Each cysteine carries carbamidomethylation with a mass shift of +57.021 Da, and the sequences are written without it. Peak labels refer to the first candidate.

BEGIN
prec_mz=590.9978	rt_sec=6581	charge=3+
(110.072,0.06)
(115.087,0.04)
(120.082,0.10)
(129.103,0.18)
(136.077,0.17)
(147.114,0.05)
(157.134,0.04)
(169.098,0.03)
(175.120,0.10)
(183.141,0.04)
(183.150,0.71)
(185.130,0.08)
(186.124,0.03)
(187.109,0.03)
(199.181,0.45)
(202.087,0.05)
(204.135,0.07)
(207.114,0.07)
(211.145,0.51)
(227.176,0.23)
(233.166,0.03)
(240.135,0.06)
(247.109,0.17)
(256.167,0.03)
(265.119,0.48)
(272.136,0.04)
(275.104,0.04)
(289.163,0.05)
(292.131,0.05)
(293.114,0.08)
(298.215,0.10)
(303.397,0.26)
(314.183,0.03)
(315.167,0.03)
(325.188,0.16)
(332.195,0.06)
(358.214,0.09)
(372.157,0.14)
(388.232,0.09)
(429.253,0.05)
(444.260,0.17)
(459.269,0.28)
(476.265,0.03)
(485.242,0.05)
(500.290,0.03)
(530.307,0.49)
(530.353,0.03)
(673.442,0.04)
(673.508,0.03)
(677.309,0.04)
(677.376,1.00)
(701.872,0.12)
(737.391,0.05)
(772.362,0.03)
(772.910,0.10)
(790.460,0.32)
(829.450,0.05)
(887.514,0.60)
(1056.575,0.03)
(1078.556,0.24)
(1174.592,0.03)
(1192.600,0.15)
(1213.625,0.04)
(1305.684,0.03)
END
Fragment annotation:
mz,ion
147.114,y1
204.135,y2
332.195,y3
1078.556,y10
1192.600,y11
1305.684,y12
701.872,y13^2
737.391,y14^2
772.910,y15^2
829.450,y16^2
227.176,b2
298.215,b3
129.103,y1-H2O
186.124,y2-H2O
187.109,y2-NH3
314.183,y3-H2O
315.167,y3-NH3
1174.592,y11-H2O
199.181,a2
Proposed peptide: ILAAPINPADINTIQGK plus a sodium ion in place of a proton (+21.982 Da), site not determined
How sure: fairly confident
Lower-ranked matches: -
Observed mass: 1769.972 Da

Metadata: The sample originates from Drosophila melanogaster. The proteins were cleaved with trypsin. The spectra were recorded with HCD fragmentation.